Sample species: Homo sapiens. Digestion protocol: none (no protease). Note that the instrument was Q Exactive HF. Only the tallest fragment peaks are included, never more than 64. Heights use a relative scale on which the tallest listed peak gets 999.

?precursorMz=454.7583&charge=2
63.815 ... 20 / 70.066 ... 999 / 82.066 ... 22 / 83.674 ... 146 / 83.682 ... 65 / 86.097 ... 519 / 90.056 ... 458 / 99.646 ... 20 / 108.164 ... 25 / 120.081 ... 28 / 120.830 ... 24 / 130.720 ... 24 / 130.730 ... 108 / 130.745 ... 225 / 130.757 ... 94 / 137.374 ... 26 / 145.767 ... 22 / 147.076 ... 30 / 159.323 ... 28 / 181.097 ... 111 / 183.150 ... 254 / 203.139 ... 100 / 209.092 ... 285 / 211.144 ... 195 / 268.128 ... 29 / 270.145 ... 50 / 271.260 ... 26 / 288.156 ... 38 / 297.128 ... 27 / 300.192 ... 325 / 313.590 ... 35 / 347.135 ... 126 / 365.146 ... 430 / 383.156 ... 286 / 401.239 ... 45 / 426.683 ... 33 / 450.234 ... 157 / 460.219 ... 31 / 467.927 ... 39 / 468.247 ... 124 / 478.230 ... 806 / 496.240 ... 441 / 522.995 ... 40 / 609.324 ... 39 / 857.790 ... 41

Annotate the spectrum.
y1 +A	90.056
y2 +L	203.139
y3 +P	300.192
b2 +[Gln->pyro-Glu]-QP	209.092
b4 +SS	383.156
b5 +L	496.240
b6 +L	609.324
b4-H2O	365.146
b5-H2O	478.230
a2	181.097
a3	268.128
a5	468.247
int LP-CO	183.150
int LP	211.144
int SSL-H2O	270.145
int SSL	288.156
int SSLL	401.239
immonium P	70.066
immonium L/I	86.097

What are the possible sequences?
  [Gln->pyro-Glu]-QPSSLLPLA | confident

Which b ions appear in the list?
b2, b4, b5 and b6.